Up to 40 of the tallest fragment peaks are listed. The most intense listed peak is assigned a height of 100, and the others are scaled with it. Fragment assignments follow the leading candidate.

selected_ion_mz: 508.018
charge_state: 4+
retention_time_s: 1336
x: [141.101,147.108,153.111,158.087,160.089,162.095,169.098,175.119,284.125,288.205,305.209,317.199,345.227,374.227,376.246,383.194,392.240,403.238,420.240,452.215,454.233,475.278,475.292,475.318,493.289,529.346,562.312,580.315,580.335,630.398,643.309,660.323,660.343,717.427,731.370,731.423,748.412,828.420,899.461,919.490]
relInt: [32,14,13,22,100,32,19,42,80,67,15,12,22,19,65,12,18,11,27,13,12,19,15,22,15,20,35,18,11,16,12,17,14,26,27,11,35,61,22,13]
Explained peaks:
175.119: y1 +R
288.205: y2 +L
660.323: y5 +QED
731.370: y6 +A
828.420: y7 +P
899.461: y8 +A
392.240: b1 +[+304.2054]-S
493.289: b2 +T
580.315: b3 +S
748.412: b5 +PA
643.309: y5-NH3
475.278: b2-H2O
562.312: b3-H2O
284.125: PAD internal
383.194: PADV internal
452.215: PAPAD internal
Putative peptide: [+304.2054]-STSPAPADVAPAQEDLR
Assignment confidence: confident, 99%
Elemental formula: C79[13C]7H141N24[15N]O31
Monoisotopic mass: 2028.0431 Da
Explained intensity: 47%
Protein: Ras GTPase-activating protein-binding protein 1 (G3bp1, P97855)
Residues whose order the peaks leave open: P4-A5, P6-V9, Q13-D15

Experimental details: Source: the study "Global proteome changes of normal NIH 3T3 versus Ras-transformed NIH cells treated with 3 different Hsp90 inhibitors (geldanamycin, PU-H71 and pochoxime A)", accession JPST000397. Derived from Mus musculus. Sample conditions: material: cultured fibroblast cells; time: 24 h treatment; medium: DMEM with 10% fetal bovine serum; mixed in run: normal NIH-3T3 and Ras-transformed NIH-3T3 cells treated with vehicle (DMSO), geldanamycin, PU-H71 or pochoxime A. enzyme=trypsin. Analysis was carried out on TripleTOF 5600.